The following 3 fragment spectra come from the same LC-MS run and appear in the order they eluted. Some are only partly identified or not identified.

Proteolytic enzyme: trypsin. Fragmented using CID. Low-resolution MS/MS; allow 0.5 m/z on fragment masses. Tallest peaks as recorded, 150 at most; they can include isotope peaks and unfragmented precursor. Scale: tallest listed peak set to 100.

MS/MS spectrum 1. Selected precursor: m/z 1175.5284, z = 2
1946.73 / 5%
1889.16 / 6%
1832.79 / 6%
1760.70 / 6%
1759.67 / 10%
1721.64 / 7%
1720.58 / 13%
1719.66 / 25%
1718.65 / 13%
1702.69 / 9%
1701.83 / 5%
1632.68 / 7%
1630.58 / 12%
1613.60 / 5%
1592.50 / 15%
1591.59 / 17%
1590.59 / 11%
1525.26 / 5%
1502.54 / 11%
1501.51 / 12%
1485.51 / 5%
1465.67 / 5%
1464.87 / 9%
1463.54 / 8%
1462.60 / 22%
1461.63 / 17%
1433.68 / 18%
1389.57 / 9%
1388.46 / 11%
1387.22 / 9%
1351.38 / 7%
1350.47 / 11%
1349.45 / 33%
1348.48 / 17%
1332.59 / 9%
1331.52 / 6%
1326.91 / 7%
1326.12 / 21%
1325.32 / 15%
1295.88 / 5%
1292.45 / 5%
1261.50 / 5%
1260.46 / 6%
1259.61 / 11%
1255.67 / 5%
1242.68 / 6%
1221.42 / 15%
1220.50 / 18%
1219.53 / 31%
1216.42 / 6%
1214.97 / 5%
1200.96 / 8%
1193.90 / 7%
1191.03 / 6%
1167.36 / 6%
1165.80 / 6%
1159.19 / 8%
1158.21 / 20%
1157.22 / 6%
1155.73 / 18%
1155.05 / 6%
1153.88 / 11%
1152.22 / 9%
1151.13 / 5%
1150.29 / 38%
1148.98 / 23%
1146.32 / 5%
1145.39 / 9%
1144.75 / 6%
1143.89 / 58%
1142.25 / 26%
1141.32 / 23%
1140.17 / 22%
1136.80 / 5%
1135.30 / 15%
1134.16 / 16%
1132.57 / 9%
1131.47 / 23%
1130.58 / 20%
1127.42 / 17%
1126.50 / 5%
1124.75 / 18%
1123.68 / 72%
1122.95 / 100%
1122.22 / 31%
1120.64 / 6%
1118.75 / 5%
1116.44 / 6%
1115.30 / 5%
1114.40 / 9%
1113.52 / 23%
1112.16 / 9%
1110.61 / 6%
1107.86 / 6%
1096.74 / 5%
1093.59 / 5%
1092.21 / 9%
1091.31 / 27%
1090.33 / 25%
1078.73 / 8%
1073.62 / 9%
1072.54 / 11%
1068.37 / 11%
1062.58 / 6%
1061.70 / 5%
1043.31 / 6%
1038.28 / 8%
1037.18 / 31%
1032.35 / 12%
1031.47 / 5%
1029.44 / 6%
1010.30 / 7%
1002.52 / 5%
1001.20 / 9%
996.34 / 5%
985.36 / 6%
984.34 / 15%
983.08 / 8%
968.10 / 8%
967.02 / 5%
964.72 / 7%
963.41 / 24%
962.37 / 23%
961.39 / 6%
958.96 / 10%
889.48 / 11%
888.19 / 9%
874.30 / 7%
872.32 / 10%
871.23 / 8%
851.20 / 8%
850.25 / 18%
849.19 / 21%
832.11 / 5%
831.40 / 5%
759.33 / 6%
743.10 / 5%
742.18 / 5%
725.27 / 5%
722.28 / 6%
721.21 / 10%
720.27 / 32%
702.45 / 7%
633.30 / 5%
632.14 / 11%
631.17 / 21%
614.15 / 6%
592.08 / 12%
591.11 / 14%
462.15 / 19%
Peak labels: 462.15: y4, 591.11: y5, 614.15: b5-NH3, 631.17: b5, 632.14: b5 isotope, 720.27: y6, 721.21: y6 isotope, 742.18: b6-H2O, 849.19: y7, 871.23: b7-H2O, 872.32: b7-NH3, 962.37: y8, 984.34: b8-H2O, 1002.52: b8, 1090.33: y9, 1131.47: b9, 1132.57: b9 isotope, 1219.53: y10, 1220.50: y10 isotope, 1260.46: b10, 1261.50: b10 isotope, 1331.52: y11-NH3, 1348.48: y11, 1388.46: b11, 1389.57: b11 isotope, 1461.63: y12, 1501.51: b12, 1502.54: b12 isotope, 1590.59: y13, 1613.60: b13-NH3, 1630.58: b13, 1702.69: y14-NH3, 1719.66: y14, 1720.58: y14 isotope, 1759.67: b14, 1760.70: b14 isotope, 1832.79: y15, 1946.73: y16
Sequences that fit:
1. M(ox)QQNIQ(deam)ELEEQLEEEESAR [very weak, 25%]
2. M(ox)QQN(deam)IQELEEQLEEEESAR [very weak, 20%]
3. M(ox)Q(deam)QNIQELEEQLEEEESAR [very weak, 15%]
4. M(ox)QQNIQELEEQ(deam)LEEEESAR [very weak, 10%]
These differ only in where the modification sits.

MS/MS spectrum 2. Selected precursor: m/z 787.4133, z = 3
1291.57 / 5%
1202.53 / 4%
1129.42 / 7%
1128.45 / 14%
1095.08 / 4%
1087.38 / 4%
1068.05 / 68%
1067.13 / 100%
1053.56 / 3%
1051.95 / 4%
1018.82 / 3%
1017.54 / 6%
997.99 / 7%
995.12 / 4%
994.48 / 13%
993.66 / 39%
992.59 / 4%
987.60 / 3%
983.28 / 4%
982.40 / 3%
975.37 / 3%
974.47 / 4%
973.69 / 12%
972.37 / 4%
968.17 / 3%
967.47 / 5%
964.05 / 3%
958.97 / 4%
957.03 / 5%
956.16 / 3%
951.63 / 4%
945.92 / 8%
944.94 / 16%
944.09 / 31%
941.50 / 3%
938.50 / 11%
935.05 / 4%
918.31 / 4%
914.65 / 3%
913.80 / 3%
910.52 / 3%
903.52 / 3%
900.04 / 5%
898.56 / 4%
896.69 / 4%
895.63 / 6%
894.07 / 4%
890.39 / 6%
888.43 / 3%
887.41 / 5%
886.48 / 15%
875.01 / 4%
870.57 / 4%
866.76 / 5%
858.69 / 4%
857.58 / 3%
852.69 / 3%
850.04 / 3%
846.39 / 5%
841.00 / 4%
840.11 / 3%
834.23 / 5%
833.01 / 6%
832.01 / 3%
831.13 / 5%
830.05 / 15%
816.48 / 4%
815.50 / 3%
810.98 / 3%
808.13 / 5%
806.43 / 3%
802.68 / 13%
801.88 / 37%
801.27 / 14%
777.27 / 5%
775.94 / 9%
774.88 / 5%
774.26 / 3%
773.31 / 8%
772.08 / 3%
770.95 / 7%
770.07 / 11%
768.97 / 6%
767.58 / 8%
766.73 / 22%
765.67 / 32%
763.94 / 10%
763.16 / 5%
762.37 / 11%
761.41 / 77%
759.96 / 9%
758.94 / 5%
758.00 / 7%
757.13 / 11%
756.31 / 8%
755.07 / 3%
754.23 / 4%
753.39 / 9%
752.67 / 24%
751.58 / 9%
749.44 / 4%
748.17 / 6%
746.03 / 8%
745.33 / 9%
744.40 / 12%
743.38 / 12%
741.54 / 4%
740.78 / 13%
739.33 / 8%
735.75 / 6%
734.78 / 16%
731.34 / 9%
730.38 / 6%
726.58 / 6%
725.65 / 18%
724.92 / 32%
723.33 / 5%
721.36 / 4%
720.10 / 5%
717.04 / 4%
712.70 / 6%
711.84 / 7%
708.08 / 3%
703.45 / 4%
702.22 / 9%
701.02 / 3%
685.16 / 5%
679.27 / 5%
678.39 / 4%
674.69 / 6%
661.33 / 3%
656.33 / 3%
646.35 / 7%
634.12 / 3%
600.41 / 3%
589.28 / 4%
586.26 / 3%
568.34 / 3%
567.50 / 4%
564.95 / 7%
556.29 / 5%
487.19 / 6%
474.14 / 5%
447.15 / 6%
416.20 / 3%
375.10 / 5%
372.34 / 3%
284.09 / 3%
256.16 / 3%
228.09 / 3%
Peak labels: 228.09: b2, 702.22: b6, 743.38: b13++, 765.67: y13++, 830.05: y14++, 886.48: y15++, 944.09: y16++, 993.66: y17++, 1067.13: y18++, 1128.45: b10, 1129.42: b10 isotope
Sequences that fit:
1. (cam)-AVFVDLEPTVIDEIRNGPYR [weak, 60%]

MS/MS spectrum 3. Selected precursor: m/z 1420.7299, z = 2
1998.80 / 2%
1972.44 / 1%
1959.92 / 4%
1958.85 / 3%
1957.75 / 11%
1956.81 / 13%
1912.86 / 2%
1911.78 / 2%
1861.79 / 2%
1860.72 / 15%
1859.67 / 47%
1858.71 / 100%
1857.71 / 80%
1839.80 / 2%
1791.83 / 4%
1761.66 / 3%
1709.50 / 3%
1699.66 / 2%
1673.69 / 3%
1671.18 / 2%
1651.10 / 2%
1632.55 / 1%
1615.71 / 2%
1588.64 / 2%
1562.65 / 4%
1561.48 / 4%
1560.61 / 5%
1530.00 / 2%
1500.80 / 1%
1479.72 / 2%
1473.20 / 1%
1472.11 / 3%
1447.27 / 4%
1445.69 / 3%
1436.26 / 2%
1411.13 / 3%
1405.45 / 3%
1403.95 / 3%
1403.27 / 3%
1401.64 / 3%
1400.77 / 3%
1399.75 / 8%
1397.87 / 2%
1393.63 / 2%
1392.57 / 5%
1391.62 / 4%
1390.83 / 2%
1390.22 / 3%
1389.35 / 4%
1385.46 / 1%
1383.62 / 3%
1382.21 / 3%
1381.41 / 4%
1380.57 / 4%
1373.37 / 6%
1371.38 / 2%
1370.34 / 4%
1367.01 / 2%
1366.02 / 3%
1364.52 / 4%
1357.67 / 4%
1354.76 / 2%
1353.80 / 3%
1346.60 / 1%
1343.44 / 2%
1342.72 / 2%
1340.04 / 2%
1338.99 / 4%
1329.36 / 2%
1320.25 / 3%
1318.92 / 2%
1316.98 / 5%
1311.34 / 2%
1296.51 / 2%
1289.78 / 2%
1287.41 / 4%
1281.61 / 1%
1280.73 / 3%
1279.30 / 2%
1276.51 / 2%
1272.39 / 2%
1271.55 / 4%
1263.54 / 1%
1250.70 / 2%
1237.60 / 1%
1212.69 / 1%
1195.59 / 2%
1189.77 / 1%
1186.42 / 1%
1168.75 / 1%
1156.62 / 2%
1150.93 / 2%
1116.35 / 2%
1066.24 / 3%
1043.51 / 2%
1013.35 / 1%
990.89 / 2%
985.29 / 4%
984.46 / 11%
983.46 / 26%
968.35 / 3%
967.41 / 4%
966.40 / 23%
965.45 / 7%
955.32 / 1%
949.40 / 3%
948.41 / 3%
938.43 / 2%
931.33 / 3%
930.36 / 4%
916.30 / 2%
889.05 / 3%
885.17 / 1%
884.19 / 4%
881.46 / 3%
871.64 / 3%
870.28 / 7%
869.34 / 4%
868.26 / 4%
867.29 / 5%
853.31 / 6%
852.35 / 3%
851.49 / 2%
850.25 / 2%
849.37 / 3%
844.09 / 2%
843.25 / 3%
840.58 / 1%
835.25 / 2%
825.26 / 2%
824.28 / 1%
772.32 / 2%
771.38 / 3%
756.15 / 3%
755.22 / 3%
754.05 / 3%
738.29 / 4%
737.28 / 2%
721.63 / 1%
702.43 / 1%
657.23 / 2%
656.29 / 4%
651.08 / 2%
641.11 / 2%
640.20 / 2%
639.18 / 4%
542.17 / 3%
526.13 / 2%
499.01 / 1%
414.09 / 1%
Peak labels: 656.29: b6, 738.29: y6-H2O, 756.15: y6, 771.38: b7, 825.26: y7-H2O, 843.25: y7, 844.09: y7 isotope, 867.29: b8-NH3, 884.19: b8, 885.17: b8 isotope, 930.36: y8, 965.45: b9-H2O, 966.40: b9-NH3, 967.41: b9-NH3 isotope, 983.46: b9, 984.46: b9 isotope, 1271.55: y11, 1272.39: y11 isotope, 1280.73: b12, 1281.61: b12 isotope, 1383.62: y12-NH3, 1560.61: y13, 1561.48: y13 isotope, 1673.69: y14, 1839.80: y16-H2O, 1857.71: y16, 1858.71: y16 isotope, 1956.81: y17, 1957.75: y17 isotope
Sequences that fit:
1. NLSDLIDLVPSLC(cam)EDLLSSVD(cam)QPLK [weak, 45%]
2. NLSDLIDLVPSLC(cam)ED(cam)LLSSVDQPLK [very weak, 10%]
3. NLSDLIDLVPSLC(cam)EDLLSSVDQPLK(cam) [very weak, 10%]
These differ only in where the modification sits.